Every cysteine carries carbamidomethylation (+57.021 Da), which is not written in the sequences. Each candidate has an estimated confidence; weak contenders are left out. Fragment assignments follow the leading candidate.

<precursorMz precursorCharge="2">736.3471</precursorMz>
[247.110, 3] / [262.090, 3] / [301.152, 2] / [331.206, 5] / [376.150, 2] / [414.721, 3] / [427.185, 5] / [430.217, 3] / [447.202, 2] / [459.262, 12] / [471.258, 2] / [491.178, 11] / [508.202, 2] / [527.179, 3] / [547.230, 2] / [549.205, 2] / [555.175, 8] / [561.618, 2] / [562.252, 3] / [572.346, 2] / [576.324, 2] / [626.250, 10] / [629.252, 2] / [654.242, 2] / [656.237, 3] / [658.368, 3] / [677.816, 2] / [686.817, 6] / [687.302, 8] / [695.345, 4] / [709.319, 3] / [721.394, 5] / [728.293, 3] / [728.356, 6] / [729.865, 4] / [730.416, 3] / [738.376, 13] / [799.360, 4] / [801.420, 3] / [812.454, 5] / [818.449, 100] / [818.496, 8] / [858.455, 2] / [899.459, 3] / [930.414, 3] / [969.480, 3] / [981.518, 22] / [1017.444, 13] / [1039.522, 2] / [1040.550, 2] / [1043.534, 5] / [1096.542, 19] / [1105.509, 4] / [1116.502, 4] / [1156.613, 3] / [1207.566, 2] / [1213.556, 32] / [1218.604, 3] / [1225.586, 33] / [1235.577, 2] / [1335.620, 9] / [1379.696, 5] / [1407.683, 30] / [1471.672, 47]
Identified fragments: 331.206: y(3) +GVR; 459.262: y(4) +Q; 721.394: y(6) +YV; 818.449: y(7) +P; 981.518: y(8) +Y; 1096.542: y(9) +D; 1225.586: y(10) +E; 686.817: y(11) 2+ +M(ox); 247.110: b(2) +VM(ox); 376.150: b(3) +E; 491.178: b(4) +D; 654.242: b(5) +Y; 801.420: y(7)-NH3; 1207.566: y(10)-H2O; 677.816: y(11)-H2O 2+; 626.250: a(5); 555.175: int. M(ox)EDY
Hits:
* VM(ox)EDYPYVQGVR [99%]
Modified residues: oxidation on M2
Chemical formula: C65H98N16O21S
Calculated monoisotopic mass: 1470.6813 Da
Mass error: -1.1 ppm
Explained intensity: 47%
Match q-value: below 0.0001
From protein: Alpha-2-macroglobulin-like (LOC115206172, A0A673Z9L2)
Order not shown by the fragments: Y7-V8, G10-R12

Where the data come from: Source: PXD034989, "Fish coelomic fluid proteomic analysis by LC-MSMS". The proteins underwent trypsin digestion. Instrument | timsTOF Pro.